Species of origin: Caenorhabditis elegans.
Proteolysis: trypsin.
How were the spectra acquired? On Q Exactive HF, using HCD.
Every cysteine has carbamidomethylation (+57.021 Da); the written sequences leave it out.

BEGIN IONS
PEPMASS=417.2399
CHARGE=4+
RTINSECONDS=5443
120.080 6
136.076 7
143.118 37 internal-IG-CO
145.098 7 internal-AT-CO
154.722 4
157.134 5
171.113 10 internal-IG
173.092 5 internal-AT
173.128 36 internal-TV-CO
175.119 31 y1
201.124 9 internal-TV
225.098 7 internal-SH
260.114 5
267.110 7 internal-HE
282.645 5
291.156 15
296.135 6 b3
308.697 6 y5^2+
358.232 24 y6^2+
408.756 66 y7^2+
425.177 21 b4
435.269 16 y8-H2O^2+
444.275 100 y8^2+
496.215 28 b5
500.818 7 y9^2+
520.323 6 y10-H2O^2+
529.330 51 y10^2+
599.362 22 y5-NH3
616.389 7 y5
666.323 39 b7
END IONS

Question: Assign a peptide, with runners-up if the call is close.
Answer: ASHEAIGLATVTALRR
Match confidence: confident, 99%

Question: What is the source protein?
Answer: Fructose-bisphosphate aldolase 2 (aldo-2, P46563), residues 247 to 262.

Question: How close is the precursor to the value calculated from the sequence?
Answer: The deviation from the calculated m/z of 417.2403 is -1.0 ppm.